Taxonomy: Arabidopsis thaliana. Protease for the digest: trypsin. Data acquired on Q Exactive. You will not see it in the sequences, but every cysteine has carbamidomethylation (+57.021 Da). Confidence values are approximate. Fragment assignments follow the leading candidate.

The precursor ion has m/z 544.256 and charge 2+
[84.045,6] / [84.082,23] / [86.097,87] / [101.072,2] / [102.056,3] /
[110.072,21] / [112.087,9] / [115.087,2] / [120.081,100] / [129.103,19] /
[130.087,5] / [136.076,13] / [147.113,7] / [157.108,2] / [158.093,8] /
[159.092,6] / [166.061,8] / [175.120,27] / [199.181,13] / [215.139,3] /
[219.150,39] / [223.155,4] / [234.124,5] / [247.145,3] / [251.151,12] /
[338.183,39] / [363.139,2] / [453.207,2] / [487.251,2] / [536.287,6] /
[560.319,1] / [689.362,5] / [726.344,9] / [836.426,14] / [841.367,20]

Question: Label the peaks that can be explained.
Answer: 112.087 -> R-NH3 immonium; 120.081 -> F immonium; 136.076 -> Y immonium; 157.108 -> y1-H2O; 158.093 -> y1-NH3; 175.120 -> y1; 219.150 -> a2; 247.145 -> b2; 338.183 -> y2; 453.207 -> y3; 726.344 -> y6; 841.367 -> y7

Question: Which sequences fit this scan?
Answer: FVDSSVDYR
Reliability: very strong, 99%
Could also be: nothing close